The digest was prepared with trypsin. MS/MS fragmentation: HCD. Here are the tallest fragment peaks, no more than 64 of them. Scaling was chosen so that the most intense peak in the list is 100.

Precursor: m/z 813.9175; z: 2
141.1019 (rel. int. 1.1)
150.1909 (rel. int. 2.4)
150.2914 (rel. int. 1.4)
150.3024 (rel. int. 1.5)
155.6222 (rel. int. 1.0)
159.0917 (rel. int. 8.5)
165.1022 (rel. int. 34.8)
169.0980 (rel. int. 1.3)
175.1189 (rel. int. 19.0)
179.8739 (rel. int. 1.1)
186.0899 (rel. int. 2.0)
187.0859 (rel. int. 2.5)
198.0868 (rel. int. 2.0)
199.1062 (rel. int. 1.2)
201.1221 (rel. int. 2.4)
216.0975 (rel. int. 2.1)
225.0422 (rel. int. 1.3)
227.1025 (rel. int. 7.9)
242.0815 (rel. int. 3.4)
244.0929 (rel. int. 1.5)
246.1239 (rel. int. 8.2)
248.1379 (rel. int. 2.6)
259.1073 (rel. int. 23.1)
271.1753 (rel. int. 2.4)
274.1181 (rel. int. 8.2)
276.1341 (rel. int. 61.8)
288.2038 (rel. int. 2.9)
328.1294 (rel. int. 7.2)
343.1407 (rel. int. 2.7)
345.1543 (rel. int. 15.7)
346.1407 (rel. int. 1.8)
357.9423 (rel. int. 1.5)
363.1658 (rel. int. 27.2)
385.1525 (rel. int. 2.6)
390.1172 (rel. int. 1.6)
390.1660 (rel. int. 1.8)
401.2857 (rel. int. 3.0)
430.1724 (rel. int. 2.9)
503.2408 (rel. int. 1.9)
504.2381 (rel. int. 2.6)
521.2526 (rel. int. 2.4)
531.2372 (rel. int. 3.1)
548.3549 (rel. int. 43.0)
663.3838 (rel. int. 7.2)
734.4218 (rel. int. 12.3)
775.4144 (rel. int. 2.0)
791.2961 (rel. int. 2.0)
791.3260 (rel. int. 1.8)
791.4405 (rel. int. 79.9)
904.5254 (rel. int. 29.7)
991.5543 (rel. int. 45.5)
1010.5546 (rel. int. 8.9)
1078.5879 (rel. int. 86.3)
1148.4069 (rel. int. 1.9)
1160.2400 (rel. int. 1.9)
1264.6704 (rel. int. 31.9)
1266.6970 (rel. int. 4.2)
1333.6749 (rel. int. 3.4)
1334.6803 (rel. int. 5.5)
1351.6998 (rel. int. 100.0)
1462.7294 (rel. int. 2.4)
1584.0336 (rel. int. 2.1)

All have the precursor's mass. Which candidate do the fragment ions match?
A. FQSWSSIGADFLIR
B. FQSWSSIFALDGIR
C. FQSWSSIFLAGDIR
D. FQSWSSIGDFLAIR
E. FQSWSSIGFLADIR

A fits best. In terms of matched b and y ions, the counts are 14 for A, 10 for B, 10 for C, 11 for D and 11 for E.

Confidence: very high
Peak annotations: {"159.0917": "W immonium", "175.1189": "y1", "198.0868": "int. QS-H2O", "201.1221": "int. SI", "216.0975": "int. QS", "244.0929": "int. GAD", "246.1239": "int. SW-CO", "248.1379": "a2", "259.1073": "b2-NH3", "271.1753": "y2-NH3", "274.1181": "int. SW", "276.1341": "b2", "288.2038": "y2", "345.1543": "b3-H2O", "346.1407": "b3-NH3", "363.1658": "b3", "401.2857": "y3", "531.2372": "b4-H2O", "548.3549": "y4", "663.3838": "y5", "734.4218": "y6", "791.4405": "y7", "904.5254": "y8", "991.5543": "y9", "1078.5879": "y10", "1264.6704": "y11", "1334.6803": "y12-NH3", "1351.6998": "y12", "1462.7294": "y13-NH3"}